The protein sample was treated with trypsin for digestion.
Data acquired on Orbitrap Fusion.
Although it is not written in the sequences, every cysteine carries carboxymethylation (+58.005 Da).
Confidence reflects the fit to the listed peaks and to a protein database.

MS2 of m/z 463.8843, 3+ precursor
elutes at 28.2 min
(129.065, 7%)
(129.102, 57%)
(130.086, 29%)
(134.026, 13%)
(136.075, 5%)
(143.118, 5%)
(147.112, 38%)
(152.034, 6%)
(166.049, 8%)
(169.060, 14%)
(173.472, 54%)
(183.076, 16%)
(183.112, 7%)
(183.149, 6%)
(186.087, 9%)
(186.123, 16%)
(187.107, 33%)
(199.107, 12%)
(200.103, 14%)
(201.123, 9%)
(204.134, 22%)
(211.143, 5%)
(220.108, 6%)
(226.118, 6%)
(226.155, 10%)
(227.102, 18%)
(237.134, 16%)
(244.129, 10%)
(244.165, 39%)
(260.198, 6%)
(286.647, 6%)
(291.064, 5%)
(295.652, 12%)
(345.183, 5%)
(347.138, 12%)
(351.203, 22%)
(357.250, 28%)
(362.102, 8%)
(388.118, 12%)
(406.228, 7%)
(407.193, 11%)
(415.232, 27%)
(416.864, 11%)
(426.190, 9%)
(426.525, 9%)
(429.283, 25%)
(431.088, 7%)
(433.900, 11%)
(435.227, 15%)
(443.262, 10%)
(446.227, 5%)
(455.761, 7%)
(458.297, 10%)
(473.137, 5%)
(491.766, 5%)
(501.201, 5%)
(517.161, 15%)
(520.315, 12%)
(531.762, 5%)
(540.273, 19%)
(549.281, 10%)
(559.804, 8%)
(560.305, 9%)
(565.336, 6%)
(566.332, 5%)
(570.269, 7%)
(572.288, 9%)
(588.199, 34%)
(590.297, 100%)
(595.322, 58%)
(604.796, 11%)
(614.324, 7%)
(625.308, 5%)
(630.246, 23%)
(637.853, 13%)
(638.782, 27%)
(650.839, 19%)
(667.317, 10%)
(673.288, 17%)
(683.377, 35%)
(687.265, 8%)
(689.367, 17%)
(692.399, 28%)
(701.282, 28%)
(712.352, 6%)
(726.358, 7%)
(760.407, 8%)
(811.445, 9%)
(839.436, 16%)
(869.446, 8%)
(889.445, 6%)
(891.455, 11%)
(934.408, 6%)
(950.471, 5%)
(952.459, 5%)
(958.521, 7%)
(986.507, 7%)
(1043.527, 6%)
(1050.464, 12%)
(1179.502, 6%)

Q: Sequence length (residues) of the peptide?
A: 12 residues.

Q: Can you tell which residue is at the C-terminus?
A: Residue: lysine (K).

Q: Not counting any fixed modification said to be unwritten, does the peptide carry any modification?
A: No, there is none to report.

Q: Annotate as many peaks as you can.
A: 147.112 y_1 | 244.165 y_2 | 429.283 y_4 | 590.297 y_5 | 295.652 y_5 2+ | 689.367 y_6 | 345.183 y_6 2+ | 760.407 y_7 | 889.445 y_8 | 1050.464 y_9 | 1179.502 y_10 | 638.782 y_11 2+ | 426.190 y_11 3+ | 211.143 b_2 | 501.201 b_4 | 630.246 b_5 | 701.282 b_6 | 129.102 y_1-H2O | 130.086 y_1-NH3 | 226.155 y_2-H2O | 183.149 a_2 | 673.288 a_6 | 347.138 int. CGK | 362.102 int. CEA | 388.118 int. PEC | 517.161 int. PECE | 588.199 int. PECEA | 687.265 int. PECEAV | 426.525 y_11 3+ M+1

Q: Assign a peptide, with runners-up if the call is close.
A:
#1 LPECEAVCGKPK, near certain